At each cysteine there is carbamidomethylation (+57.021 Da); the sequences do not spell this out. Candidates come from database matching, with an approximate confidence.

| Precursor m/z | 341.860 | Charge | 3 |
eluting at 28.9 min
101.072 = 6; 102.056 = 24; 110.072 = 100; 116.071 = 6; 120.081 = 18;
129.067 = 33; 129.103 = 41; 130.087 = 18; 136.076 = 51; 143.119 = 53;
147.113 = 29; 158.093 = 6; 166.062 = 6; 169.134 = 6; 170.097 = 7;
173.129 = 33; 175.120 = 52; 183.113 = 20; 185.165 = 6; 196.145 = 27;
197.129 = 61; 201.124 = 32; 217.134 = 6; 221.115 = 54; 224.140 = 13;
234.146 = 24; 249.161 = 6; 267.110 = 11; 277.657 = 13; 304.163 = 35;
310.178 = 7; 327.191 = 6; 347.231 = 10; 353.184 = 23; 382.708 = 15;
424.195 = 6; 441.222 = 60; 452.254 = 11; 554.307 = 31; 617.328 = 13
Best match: QIEVLHER
Reliability: almost certain, 99%
Measured neutral mass: 1022.558 Da
Order not shown by the fragments: Q1-E3
Peak annotations:
  101.072 a1
  102.056 imm. E
  110.072 imm. H
  158.093 y1-NH3
  175.120 y1
  221.115 y3²⁺
  224.140 b2-H2O
  267.110 int HE
  277.657 y4²⁺
  304.163 y2
  327.191 y5²⁺
  353.184 b3-H2O
  382.708 y6-H2O²⁺
  424.195 y3-NH3
  441.222 y3
  452.254 b4-H2O
  554.307 y4

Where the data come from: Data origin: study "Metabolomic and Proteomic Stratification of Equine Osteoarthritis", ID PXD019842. organism=Equus caballus. Recorded for this sample: material: synovial fluid; extract: ProteoMiner depleted. Protein cleavage by trypsin. The instrument used was Q Exactive.